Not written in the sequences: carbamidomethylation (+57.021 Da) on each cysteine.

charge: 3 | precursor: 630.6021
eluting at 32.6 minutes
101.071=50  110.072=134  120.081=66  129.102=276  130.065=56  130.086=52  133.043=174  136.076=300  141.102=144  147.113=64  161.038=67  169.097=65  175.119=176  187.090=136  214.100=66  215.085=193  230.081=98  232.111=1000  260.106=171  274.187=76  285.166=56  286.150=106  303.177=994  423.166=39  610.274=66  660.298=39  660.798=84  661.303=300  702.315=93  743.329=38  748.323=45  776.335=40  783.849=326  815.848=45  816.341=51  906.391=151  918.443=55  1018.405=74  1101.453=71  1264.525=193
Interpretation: CVYM(ox)TASREDWGDQR (prob. 0.99)
Chemical formula: C77H116N24O28S2
Theoretical neutral mass: 1888.7832 Da
Intensity explained: 63%
Backbone bonds with an ion: 8 of 14
From protein: C-type mannose receptor 2 (MRC2, Q9UBG0)
Precursor neutral mass: 1888.784 Da
Stretches of unproven order: C1-V2, A6-E9, W11-D13
Identified fragments:
101.07,imm. Q
133.04,a1
136.08,imm. Y
175.12,y1
232.11,a2
260.11,b2
285.17,y2-H2O
286.15,y2-NH3
303.18,y2
423.17,b3
610.27,y10(2+)
660.80,y11(2+)
661.30,y5
776.34,y6
783.85,y13-CH4SO(2+)
815.85,y13(2+)

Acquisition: Species sampled: Homo sapiens. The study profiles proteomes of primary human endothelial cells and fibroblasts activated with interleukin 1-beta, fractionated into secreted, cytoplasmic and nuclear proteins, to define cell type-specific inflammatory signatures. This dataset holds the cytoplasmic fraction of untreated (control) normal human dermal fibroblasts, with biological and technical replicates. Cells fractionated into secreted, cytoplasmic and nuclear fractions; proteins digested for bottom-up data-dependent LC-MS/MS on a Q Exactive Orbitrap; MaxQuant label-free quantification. Conditions of this sample: material: primary fibroblasts; treatment: untreated control; extract: cytoplasmic fraction; method: LC-MS/MS data-dependent, Q Exactive, label-free. Digestion: trypsin. Ions fragmented via HCD.